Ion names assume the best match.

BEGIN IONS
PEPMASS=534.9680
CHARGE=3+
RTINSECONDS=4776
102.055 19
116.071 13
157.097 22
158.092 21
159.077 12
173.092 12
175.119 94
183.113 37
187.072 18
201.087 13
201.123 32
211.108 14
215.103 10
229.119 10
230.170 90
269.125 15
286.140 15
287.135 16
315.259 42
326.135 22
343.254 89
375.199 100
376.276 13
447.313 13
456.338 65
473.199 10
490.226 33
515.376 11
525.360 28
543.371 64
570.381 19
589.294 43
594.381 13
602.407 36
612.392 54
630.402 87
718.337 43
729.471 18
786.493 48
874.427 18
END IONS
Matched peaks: 175.119 (y1+ +R) | 375.199 (y3+ +AE) | 490.226 (y4+ +D) | 589.294 (y5+ +V) | 718.337 (y6+ +E) | 874.427 (y8+ +GV) | 343.254 (b1+ +[TMT6plex]-I) | 456.338 (b2+ +L) | 543.371 (b3+ +S) | 630.402 (b4+ +S) | 729.471 (b5+ +V) | 786.493 (b6+ +G) | 158.092 (y1-NH3+) | 287.135 (y2-NH3+) | 473.199 (y4-NH3+) | 525.360 (b3-H2O+) | 612.392 (b4-H2O+) | 315.259 (a1+) | 515.376 (a3+) | 602.407 (a4+) | 157.097 (internal-VG) | 159.077 (internal-DA-CO) | 173.092 (internal-AE-CO) | 183.113 (internal-LS-H2O) | 187.072 (internal-DA) | 201.087 (internal-AE) | 201.123 (internal-LS) | 211.108 (internal-VE-H2O) | 215.103 (internal-VD) | 229.119 (internal-VE) | 286.140 (internal-GVE) | 102.055 (immonium E) | 230.170 (whole tag)
Plausible peptides:
* [TMT6plex]-ILSSVGVEVDAER (very high, 99%)
Chemical formula: C66[13C]4H120N17[15N]O24 | Mass error: -0.4 ppm | Bonds covered: 11 of 12 | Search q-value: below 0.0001 | Residues the ladder does not order: A11-E12

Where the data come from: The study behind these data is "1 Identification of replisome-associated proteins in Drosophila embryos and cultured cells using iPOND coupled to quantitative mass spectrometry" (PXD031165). The sample comes from Drosophila melanogaster. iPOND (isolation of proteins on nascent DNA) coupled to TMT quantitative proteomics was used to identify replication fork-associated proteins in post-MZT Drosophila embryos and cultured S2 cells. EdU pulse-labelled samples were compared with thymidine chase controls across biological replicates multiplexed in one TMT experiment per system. Sample details: material: whole embryos; time: 3-5 h after egg laying (post-MZT); extract: iPOND streptavidin pull-down of EdU-labelled nascent chromatin; multiplexed conditions: EdU pulse and thymidine chase replicates. Digestion enzyme: trypsin. The data were collected using HCD fragmentation.